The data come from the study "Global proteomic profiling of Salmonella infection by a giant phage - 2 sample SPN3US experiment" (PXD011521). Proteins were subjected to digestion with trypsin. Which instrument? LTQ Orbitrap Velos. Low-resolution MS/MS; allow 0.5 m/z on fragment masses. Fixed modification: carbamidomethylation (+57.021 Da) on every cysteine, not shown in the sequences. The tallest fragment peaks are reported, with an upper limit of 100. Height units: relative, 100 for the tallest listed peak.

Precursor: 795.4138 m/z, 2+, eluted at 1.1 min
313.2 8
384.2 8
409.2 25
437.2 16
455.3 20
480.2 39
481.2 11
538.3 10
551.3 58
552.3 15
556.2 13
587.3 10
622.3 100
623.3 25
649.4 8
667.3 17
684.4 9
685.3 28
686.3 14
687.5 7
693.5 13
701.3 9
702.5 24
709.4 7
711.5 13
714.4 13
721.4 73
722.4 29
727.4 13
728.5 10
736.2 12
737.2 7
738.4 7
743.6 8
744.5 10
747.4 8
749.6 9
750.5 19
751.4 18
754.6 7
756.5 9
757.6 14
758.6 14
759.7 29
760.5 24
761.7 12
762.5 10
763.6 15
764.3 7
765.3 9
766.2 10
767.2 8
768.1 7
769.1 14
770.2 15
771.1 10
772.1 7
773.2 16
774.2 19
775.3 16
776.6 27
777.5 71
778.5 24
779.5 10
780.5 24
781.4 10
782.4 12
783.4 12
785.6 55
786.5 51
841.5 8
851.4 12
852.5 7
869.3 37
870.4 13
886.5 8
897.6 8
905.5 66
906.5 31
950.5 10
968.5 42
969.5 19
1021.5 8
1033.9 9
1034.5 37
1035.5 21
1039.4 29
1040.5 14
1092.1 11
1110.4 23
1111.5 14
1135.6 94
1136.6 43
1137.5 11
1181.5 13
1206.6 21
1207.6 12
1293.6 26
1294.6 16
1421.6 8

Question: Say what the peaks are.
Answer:
y3 +FSR 409.2
y4 +A 480.2
y5 +A 551.3
y6 +A 622.3
y7 +V 721.4
y9 +IA 905.5
y10 +E 1034.5
y11 +T 1135.6
y12 +A 1206.6
y13 +S 1293.6
y14 +Q 1421.6
y14²⁺ 711.5
b4 384.2
b5 +A 455.3
b6 +T 556.2
b7 +E 685.3
b9 +IA 869.3
b10 +V 968.5
b11 +A 1039.4
b13 +AA 1181.5
b5-H2O 437.2
b6-H2O 538.3
b7-H2O 667.3
b9-H2O 851.4
b10-H2O 950.5
b11-H2O 1021.5
a9 841.5
y4 isotope 481.2
y5 isotope 552.3
y6 isotope 623.3
b7 isotope 686.3
y7 isotope 722.4
b9 isotope 870.4
y9 isotope 906.5
b10 isotope 969.5
y10 isotope 1035.5
b11 isotope 1040.5
y11 isotope 1136.6
y12 isotope 1207.6
y13 isotope 1294.6

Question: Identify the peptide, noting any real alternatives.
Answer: APQSATEIAVAAAFSR
Chance of being right: 99%